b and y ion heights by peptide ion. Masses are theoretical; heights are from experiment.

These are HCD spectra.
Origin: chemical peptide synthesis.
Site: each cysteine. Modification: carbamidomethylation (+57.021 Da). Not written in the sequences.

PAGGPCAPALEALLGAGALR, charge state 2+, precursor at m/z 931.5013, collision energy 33
1. 169.10 = 6% (b2)
2. 175.12 = 9% (y1)
3. 226.12 = 7% (b3)
4. 283.14 = 9% (b4)
5. 380.19 = 2% (b5)
6. 416.26 = 4% (y4)
7. 540.22 = 9% (b6)
8. 544.32 = 14% (y6)
9. 611.26 = 21% (b7)
10. 657.40 = 6% (y7)
11. 770.49 = 4% (y8)
12. 790.43 = 8% (y16 2+)
13. 841.53 = 9% (y9)
14. 970.57 = 13% (y10)
15. 1083.65 = 7% (y11)
16. 1154.69 = 6% (y12)
17. 1251.74 = 100% (y13)
18. 1322.78 = 17% (y14)
19. 1482.81 = 6% (y15)
20. 1579.86 = 8% (y16)
21. 1636.88 = 4% (y17)
22. 1693.91 = 4% (y18)

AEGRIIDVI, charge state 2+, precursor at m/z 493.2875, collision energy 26
1. 132.10 = 43% (y1)
2. 201.09 = 8% (b2)
3. 231.17 = 10% (y2)
4. 320.69 = 1% (b6 2+)
5. 346.20 = 1% (y3)
6. 378.21 = 19% (b7 2+)
7. 427.74 = 7% (b8 2+)
8. 527.29 = 3% (b5)
9. 640.38 = 16% (b6)
10. 755.40 = 100% (b7)
11. 785.49 = 15% (y7)
12. 854.47 = 81% (b8)
13. 914.53 = 1% (y8)

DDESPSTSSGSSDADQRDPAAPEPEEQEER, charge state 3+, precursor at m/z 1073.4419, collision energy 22
1. 175.12 = 5% (y1)
2. 304.16 = 6% (y2)
3. 360.10 = 7% (b3)
4. 447.14 = 62% (b4)
5. 458.70 = 6% (y7 2+)
6. 544.19 = 4% (b5)
7. 561.26 = 5% (y4)
8. 571.75 = 42% (y9 2+)
9. 607.27 = 11% (y10 2+)
10. 631.22 = 9% (b6)
11. 691.32 = 31% (y12 2+)
12. 732.27 = 10% (b7)
13. 748.83 = 5% (y13 2+)
14. 819.30 = 11% (b8)
15. 826.88 = 5% (y14 2+)
16. 890.91 = 37% (y15 2+)
17. 906.33 = 13% (b9)
18. 916.40 = 48% (y7)
19. 919.35 = 23% (b18 2+)
20. 948.42 = 13% (y16 2+)
21. 983.94 = 19% (y17 2+)
22. 1003.40 = 33% (b20 2+)
23. 1038.91 = 83% (b21 2+)
24. 1041.45 = 13% (y18 2+)
25. 1045.44 = 6% (y8)
26. 1050.39 = 7% (b11)
27. 1084.97 = 13% (y19 2+)
28. 1128.49 = 8% (y20 2+)
29. 1142.50 = 100% (y9)
30. 1151.96 = 16% (b23 2+)
31. 1157.00 = 36% (y21 2+)
32. 1200.51 = 33% (y22 2+)
33. 1213.53 = 21% (y10)
34. 1244.03 = 23% (y23 2+)
35. 1252.44 = 7% (b13)
36. 1294.55 = 20% (y24 2+)
37. 1338.07 = 9% (y25 2+)
38. 1381.62 = 16% (y12)
39. 1386.59 = 59% (y26 2+)
40. 1438.51 = 5% (b15)

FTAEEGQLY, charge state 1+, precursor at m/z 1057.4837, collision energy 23
1. 182.08 = 2% (y1)
2. 249.12 = 2% (b2)
3. 295.17 = 5% (y2)
4. 320.16 = 1% (b3)
5. 423.22 = 7% (y3)
6. 449.20 = 13% (b4)
7. 480.25 = 5% (y4)
8. 578.25 = 30% (b5)
9. 609.29 = 17% (y5)
10. 635.27 = 11% (b6)
11. 738.33 = 11% (y6)
12. 763.33 = 71% (b7)
13. 809.37 = 11% (y7)
14. 876.41 = 100% (b8)
15. 910.42 = 1% (y8)

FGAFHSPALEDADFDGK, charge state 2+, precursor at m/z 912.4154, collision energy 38
1. 147.11 = 21% (y1)
2. 204.13 = 100% (y2)
3. 205.10 = 51% (b2)
4. 276.13 = 49% (b3)
5. 319.16 = 51% (y3)
6. 423.20 = 1% (b4)
7. 466.23 = 45% (y4)
8. 560.26 = 35% (b5)
9. 581.26 = 22% (y5)
10. 647.29 = 45% (b6)
11. 652.29 = 33% (y6)
12. 744.35 = 3% (b7)
13. 767.32 = 17% (y7)
14. 815.38 = 11% (b8)
15. 896.36 = 12% (y8)
16. 928.47 = 7% (b9)
17. 1009.45 = 10% (y9)
18. 1057.51 = 4% (b10)
19. 1080.48 = 7% (y10)
20. 1172.54 = 2% (b11)
21. 1177.54 = 30% (y11)
22. 1264.57 = 12% (y12)
23. 1358.60 = 5% (b13)
24. 1401.63 = 2% (y13)

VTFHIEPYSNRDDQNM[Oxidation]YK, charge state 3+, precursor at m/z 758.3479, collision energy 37
1. 147.11 = 97% (y1)
2. 201.12 = 59% (b2)
3. 243.13 = 26% (b4 2+)
4. 310.18 = 96% (y2)
5. 364.19 = 6% (b6 2+)
6. 485.25 = 100% (b4)
7. 571.25 = 6% (y4)
8. 598.33 = 37% (b5)
9. 699.31 = 9% (y5)
10. 725.31 = 16% (y11 2+)
11. 727.38 = 36% (b6)
12. 730.35 = 7% (b12 2+)
13. 773.83 = 65% (y12 2+)
14. 787.87 = 24% (b13 2+)
15. 814.34 = 9% (y6)
16. 838.35 = 36% (y13 2+)
17. 851.89 = 19% (b14 2+)
18. 894.90 = 26% (y14 2+)
19. 908.92 = 21% (b15 2+)
20. 963.43 = 10% (y15 2+)
21. 1286.54 = 7% (y10)
22. 1546.66 = 19% (y12)

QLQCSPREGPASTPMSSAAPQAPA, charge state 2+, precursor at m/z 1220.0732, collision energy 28
1. 187.11 = 36% (y2)
2. 242.15 = 4% (b2)
3. 258.14 = 29% (y3)
4. 370.21 = 8% (b3)
5. 386.20 = 3% (y4)
6. 483.26 = 100% (y5)
7. 554.29 = 14% (y6)
8. 617.27 = 3% (b5)
9. 706.83 = 2% (b13 2+)
10. 712.36 = 1% (y8)
11. 820.88 = 2% (b15 2+)
12. 870.43 = 3% (b7)
13. 907.91 = 2% (b17 2+)
14. 943.43 = 6% (b18 2+)
15. 978.95 = 11% (b19 2+)
16. 999.47 = 6% (b8)
17. 1027.48 = 8% (b20 2+)
18. 1027.49 = 8% (y11)
19. 1056.49 = 5% (b9)
20. 1091.50 = 5% (b21 2+)
21. 1127.02 = 16% (b22 2+)
22. 1224.58 = 6% (b11)
23. 1311.61 = 5% (b12)
24. 1412.66 = 23% (b13)
25. 1640.75 = 2% (b15)
26. 1727.78 = 3% (b16)
27. 1814.82 = 2% (b17)
28. 1822.88 = 4% (y19)
29. 1885.85 = 11% (b18)
30. 1956.89 = 41% (b19)